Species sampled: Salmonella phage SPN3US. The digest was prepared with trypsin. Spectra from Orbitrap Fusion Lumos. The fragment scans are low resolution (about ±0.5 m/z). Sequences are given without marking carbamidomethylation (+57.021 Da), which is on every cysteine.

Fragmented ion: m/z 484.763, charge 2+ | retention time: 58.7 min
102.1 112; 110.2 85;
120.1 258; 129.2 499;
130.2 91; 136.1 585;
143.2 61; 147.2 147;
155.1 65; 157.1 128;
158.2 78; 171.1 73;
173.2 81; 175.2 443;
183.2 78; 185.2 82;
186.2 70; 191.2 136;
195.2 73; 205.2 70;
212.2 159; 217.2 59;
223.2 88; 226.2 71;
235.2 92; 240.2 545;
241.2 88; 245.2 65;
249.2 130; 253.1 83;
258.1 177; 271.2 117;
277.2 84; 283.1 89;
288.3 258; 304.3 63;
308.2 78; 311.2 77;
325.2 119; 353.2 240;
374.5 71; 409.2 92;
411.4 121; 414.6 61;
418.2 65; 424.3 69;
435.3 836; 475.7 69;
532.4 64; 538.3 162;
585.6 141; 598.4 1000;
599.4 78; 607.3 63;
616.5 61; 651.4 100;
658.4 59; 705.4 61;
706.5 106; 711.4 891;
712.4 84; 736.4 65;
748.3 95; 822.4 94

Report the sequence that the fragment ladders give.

Given a precursor m/z of 484.763 and a charge of 2+, the neutral mass equals 967.511 Da.

y series | from C-terminus | start H2O + H+ (19.018):
y1 175.2: +156.2 = R
y2 288.3: +113.1 = L/I
y3 435.3: +147.0 = F
y4 598.4: +163.1 = Y
y5 711.4: +113.0 = L/I
From the last y ion to the intact peptide (MH+): 257.1 = maybe A + W, or C(+57.02) + P, or E + K/Q, or R + T; order not shown

Partial sequence: {257.1}LYFLR. L stands for leucine or isoleucine, which have the same mass.

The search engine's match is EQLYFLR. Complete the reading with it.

Gap 257.1 -> EQ (257.101)
The whole peptide comes to 967.513 Da, against 967.511 measured.

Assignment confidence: 99%
Marked peaks:
598.4	y4
711.4	y5
435.3	y3
136.1	imm. Y
240.2	b2-H2O
175.2	y1
288.3	y2
120.1	imm. F
353.2	b3-H2O
258.1	b2
157.1	y1-H2O
271.2	y2-NH3
102.1	a1
712.4	y5 M+1
599.4	y4 M+1
418.2	y3-NH3